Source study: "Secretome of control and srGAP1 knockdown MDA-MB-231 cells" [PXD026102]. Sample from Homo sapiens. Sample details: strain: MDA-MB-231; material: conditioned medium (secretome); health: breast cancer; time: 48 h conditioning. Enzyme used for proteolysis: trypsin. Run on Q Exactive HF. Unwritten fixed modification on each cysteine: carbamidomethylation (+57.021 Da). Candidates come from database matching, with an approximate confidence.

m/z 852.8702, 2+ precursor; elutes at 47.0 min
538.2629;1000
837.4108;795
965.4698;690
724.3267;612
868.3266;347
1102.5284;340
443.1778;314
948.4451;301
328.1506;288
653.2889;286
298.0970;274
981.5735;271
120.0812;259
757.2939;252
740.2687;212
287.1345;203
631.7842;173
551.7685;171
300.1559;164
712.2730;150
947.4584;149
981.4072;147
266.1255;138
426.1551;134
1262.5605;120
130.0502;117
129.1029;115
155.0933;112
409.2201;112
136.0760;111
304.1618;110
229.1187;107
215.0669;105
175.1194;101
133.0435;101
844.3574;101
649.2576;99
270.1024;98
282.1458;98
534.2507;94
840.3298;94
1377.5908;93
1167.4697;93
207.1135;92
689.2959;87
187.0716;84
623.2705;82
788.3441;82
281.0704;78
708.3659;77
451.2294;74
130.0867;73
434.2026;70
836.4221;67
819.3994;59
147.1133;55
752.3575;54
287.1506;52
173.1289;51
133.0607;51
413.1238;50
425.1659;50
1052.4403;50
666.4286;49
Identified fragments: 304.1618: y2 +RE; 451.2294: y3 +F; 538.2629: y4 +S; 653.2889: y5 +D; 724.3267: y6 +A; 837.4108: y7 +L; 965.4698: y8 +Q; 1102.5284: y9 +H; 551.7685: y9^2+; 1262.5605: y10 +C; 631.7842: y10^2+; 1377.5908: y11 +D; 689.2959: y11^2+; 215.0669: b2 +[Formyl]-GE; 328.1506: b3 +L; 443.1778: b4 +D; 740.2687: b6 +CH; 868.3266: b7 +Q; 981.4072: b8 +L; 1052.4403: b9 +A; 1167.4697: b10 +D; 130.0502: y1-H2O; 287.1345: y2-NH3; 434.2026: y3-NH3; 819.3994: y7-H2O; 947.4584: y8-H2O; 948.4451: y8-NH3; 623.2705: y10-NH3^2+; 425.1659: b4-H2O; 426.1551: b7-NH3^2+; 187.0716: a2; 300.1559: a3; 712.2730: a6; 840.3298: a7; 844.3574: prec-NH3^2+; 229.1187: internal-LD; 266.1255: internal-HQ; 270.1024: internal-CH-CO; 298.0970: internal-CH; 413.1238: internal-DCH; 120.0812: immonium F; 133.0435: immonium C(cam)
What it could be:
#1 [Formyl]-GELDCHQLADSFRE [85%]
#2 anything else [15%]
Calculated mass: 1703.7209 Da
Error: +2.9 ppm
Share of listed intensity explained: 81%
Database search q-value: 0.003
Protein's organism: Homo sapiens
Measured neutral mass: 1703.726 Da
Order taken from the database: G1-E2, R13-E14